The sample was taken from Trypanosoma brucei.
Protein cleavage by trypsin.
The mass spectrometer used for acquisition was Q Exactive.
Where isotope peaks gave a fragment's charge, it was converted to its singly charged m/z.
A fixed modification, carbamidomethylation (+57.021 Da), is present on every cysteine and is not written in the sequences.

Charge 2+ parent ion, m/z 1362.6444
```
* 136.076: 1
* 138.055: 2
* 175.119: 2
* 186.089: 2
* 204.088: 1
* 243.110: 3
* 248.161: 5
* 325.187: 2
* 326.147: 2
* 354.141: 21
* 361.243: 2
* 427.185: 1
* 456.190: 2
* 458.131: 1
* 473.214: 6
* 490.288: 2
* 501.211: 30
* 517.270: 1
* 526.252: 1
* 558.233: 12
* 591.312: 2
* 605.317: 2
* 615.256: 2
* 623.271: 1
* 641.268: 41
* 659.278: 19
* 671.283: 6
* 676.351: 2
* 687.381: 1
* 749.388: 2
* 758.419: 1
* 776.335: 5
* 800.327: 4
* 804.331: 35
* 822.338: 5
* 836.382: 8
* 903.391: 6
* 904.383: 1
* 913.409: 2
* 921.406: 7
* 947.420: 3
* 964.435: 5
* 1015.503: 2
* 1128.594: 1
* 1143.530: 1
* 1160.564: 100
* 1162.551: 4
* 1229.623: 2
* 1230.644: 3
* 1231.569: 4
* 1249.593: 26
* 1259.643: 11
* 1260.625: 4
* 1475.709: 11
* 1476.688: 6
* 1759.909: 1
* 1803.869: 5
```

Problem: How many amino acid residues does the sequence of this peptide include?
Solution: Residues: 25.

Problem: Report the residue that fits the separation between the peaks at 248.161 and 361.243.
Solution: They sit 113.082 apart, and that matches leucine or isoleucine (L/I) (residue mass 113.084).

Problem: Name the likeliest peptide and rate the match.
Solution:
#1 (pyro)-QGGQFGTYVTNLSEVPVQCADEITK (prob. 0.99)

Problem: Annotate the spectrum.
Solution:
Y immonium: 136.08
internal-GQ: 186.09
internal-GGQ: 243.11
y2: 248.16
internal-PVQ: 325.19
a4: 326.15
b4: 354.14
y3: 361.24
a5: 473.21
y4: 490.29
b5: 501.21
b6: 558.23
y5: 605.32
b7-H2O: 641.27
b7: 659.28
internal-PVQCAD: 671.28
y6: 676.35
b8-H2O: 804.33
b8: 822.34
y7: 836.38
b9-H2O: 903.39
b9-NH3: 904.38
b9: 921.41
y8-NH3: 947.42
y8: 964.44
y10-NH3: 1143.53
y10: 1160.56
b12-H2O: 1231.57
b12: 1249.59
y11: 1259.64
y13: 1475.71
y16: 1803.87

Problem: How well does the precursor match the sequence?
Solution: The calculated value is m/z 1362.6447, and the resulting error is -0.2 ppm.

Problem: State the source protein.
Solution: Kinesin-like protein (Tb10.61.1750, Q388B7), residues 643 to 667.

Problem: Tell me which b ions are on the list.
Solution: b4, b5, b6, b7, b8, b9 and b12.

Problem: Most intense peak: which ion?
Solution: m/z 1160.564 is y10: the last 10 residues (PVQCADEITK), charge 1+.